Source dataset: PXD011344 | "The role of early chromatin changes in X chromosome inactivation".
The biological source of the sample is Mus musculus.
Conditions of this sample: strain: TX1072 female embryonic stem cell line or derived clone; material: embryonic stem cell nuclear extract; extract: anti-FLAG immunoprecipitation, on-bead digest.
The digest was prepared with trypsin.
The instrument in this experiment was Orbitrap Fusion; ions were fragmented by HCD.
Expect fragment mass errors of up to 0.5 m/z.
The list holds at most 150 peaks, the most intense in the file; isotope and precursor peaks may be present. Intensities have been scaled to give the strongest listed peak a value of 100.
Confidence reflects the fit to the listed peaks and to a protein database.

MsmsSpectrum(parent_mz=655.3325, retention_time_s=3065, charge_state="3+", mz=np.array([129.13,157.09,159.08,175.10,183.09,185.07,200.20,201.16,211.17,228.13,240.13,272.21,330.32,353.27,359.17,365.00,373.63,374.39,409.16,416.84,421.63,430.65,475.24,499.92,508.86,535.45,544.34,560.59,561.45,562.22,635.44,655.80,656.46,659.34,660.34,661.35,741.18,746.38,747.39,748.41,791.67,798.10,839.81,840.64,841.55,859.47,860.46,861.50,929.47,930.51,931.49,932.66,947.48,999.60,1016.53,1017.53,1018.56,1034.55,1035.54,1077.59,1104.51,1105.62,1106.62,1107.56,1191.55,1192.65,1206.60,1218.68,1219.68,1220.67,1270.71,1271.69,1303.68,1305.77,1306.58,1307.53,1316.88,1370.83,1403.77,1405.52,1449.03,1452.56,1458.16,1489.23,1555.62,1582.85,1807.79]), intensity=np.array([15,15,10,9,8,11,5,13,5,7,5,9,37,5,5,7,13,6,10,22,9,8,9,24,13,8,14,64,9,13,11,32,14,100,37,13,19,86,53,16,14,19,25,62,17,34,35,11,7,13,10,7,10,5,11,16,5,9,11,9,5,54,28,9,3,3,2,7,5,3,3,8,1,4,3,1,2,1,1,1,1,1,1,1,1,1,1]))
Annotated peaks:
m/z 157.09: y1-H2O
m/z 159.08: W immonium
m/z 175.10: y1
m/z 272.21: y2-NH3
m/z 330.32: y5²⁺
m/z 373.63: y6²⁺
m/z 430.65: b8²⁺ or y7²⁺
m/z 475.24: y3
m/z 508.86: b10-H2O²⁺
m/z 562.22: y4
m/z 659.34: y5
m/z 746.38: y6
m/z 859.47: y7
m/z 860.46: b8
m/z 861.50: b8 iso1
m/z 929.47: b9-H2O
m/z 930.51: y8
m/z 947.48: b9
m/z 999.60: y9-H2O
m/z 1016.53: b10-H2O
m/z 1017.53: y9
m/z 1018.56: y9 iso1
m/z 1034.55: b10
m/z 1104.51: y10
m/z 1105.62: b11
m/z 1106.62: b11 iso1
m/z 1218.68: b12
m/z 1219.68: b12 iso1
m/z 1305.77: b13
m/z 1306.58: b13 iso1
First choice: STSRLDSLSSAISPSWNR
Certainty: almost certain, 99%
Formula: C82H134N26O30; Error: -0.1 ppm; Bonds covered: 9 of 17; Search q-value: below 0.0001; Source protein: Unconventional myosin-XVIIIa (Myo18a, A0A4Y5WWJ7); Location: 2125-2142; Protein's organism: Mus musculus